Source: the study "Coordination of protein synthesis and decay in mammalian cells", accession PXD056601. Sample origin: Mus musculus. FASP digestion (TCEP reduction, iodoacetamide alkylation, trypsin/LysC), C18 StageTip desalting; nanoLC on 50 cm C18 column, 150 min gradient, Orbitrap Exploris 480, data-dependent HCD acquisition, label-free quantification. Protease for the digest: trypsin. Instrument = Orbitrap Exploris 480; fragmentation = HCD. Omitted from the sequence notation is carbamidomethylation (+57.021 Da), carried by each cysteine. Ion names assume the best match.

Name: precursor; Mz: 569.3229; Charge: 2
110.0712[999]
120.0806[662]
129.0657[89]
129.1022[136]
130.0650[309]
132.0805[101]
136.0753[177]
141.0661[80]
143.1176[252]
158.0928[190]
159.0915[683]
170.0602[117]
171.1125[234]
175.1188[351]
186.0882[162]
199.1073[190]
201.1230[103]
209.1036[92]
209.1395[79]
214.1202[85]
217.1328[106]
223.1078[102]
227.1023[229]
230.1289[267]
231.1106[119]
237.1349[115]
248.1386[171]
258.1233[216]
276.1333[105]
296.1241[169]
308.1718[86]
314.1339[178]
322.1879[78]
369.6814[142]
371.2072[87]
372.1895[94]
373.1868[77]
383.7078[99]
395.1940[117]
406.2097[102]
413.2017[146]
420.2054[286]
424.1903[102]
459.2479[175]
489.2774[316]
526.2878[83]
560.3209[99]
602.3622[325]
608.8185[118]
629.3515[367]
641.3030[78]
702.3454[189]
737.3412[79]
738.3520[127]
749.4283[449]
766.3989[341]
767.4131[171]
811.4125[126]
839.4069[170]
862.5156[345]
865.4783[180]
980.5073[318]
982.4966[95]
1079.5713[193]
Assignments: {"F immonium": 120.0806, "y1-NH3": 158.0928, "y1": 175.1188, "a2": 248.1386, "b2-H2O": 258.1233, "b2": 276.1333, "b3-H2O": 371.2072, "b3-NH3": 372.1895, "y4": 489.2774, "parent-H2O^2+": 560.3209, "y5": 602.3622, "y6": 749.4283, "y7": 862.5156}
What it could be:
1. QFLFLSINR 0.99
PTMs: none
Chemical formula: C54H84N14O13
Theoretical neutral mass: 1136.6342 Da
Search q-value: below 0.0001
Source protein: Alpha-1,3/1,6-mannosyltransferase ALG2 (Alg2, Q9DBE8)
Position in protein: 225-233
Measured neutral mass: 1136.631 Da
Stretches of unproven order: Q1-F2, S6-N8